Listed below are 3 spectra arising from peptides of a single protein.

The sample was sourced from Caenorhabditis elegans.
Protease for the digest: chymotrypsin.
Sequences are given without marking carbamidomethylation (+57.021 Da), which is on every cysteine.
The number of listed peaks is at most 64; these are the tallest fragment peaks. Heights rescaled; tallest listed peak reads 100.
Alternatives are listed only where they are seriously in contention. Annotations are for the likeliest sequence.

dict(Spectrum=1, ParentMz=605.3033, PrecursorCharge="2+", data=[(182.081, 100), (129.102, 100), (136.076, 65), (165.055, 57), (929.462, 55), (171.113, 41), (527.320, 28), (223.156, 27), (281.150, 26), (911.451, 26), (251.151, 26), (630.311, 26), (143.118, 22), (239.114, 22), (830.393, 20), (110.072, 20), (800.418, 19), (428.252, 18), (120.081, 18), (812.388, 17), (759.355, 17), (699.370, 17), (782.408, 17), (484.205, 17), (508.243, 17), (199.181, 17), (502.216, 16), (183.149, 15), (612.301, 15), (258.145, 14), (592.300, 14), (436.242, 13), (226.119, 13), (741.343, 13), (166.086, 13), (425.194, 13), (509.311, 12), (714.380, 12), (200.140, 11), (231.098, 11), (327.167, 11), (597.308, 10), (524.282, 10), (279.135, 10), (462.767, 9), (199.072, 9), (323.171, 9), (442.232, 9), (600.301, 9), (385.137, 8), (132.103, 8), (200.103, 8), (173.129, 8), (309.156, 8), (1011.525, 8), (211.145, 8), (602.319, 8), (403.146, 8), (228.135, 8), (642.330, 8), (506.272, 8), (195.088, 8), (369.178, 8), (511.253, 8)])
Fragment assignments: 136.08 imm. Y, 143.12 a2, 171.11 b2, 182.08 y1, 281.15 y2, 403.15 internal-GDTE, 428.25 b4, 509.31 b5-H2O, 527.32 b5, 699.37 b7, 782.41 b8-H2O, 800.42 b8, 911.45 b9-H2O, 929.46 b9
Suggested sequence: VAEKVGDTEVY
Match probability: 99%
Alternative assignments: none found

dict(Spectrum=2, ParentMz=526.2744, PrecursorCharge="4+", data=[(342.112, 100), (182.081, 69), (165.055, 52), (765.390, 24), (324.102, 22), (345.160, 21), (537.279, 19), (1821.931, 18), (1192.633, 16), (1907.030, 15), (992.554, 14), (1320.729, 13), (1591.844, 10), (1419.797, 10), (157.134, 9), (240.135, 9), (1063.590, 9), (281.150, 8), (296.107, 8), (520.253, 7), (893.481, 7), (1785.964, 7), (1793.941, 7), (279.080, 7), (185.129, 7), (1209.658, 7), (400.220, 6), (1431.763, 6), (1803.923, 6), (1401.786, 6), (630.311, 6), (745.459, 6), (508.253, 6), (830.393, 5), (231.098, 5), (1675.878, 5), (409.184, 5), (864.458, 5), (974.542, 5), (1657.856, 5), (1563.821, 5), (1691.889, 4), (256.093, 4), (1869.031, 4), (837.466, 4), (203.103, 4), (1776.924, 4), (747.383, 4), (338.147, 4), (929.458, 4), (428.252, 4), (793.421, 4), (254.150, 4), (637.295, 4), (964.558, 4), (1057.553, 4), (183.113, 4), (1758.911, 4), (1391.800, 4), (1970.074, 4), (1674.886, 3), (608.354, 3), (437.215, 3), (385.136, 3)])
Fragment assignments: 182.08 y1, 183.11 b2-NH3, 203.10 internal-TE-CO, 231.10 internal-TE, 254.15 b3-NH3, 281.15 y2, 338.15 internal-AEH, 400.22 b4, 409.18 internal-AAEH, 428.25 internal-EKVA, 437.22 internal-AEHV, 520.25 y9++, 537.28 b5, 747.38 b7-H2O, 765.39 b7, 893.48 b8, 964.56 a9, 974.54 b9-H2O, 992.55 b9, 1063.59 b10, 1192.63 b11, 1320.73 b12, 1391.80 a13, 1401.79 b13-H2O, 1419.80 b13, 1591.84 b15, 1674.89 b16-H2O, 1675.88 b16-NH3, 1793.94 a17, 1803.92 b17-H2O, 1821.93 b17
Suggested sequence: KAAEHVEKVAEKVGDTEVY
Match probability: 99%
Alternative assignments: none found

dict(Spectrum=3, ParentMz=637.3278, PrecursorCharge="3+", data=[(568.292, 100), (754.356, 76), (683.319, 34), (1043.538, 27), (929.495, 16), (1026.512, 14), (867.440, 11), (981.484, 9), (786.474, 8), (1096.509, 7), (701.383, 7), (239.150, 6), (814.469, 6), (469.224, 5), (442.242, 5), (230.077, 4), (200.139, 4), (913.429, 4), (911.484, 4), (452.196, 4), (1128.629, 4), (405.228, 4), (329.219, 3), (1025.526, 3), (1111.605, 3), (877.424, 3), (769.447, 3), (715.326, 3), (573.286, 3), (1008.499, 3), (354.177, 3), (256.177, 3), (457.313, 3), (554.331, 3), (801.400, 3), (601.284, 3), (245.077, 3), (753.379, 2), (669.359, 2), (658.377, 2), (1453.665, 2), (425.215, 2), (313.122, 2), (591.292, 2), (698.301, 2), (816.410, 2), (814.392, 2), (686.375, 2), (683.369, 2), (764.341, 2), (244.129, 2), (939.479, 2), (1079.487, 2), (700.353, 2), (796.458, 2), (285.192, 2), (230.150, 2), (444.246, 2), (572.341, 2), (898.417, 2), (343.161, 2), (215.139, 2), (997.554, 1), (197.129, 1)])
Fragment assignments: 230.08 internal-DN, 230.15 b2, 244.13 internal-KD, 245.08 internal-DE, 256.18 internal-VR, 313.12 y2, 329.22 b3, 343.16 internal-IDN, 425.22 y7-H2O++, 442.24 internal-ADVR, 444.25 internal-TVKD, 452.20 y3-NH3, 457.31 b4, 469.22 y3, 554.33 b5-H2O, 568.29 y4, 572.34 b5, 683.32 y5, 683.37 b6-H2O, 701.38 b6, 754.36 y6, 786.47 a7, 796.46 b7-H2O, 814.47 b7, 867.44 y7, 911.48 b8-H2O, 929.50 b8, 981.48 y8, 1025.53 b9-H2O, 1026.51 b9-NH3, 1043.54 b9, 1079.49 y9-NH3, 1096.51 y9, 1453.67 y12
Suggested sequence: KTVKDEIDNIADVRMY
Match probability: 99%
Alternative assignments: none found

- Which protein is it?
  Probable mitochondrial import inner membrane translocase subunit tin-44 (tin-44, O02161).

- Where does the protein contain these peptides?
  KAAEHVEKVAEKVGDTEVY (137-155), VAEKVGDTEVY (145-155), KTVKDEIDNIADVRMY (163-178).

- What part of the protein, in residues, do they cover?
  They cover 8% of the protein, 35 of its 425 residues.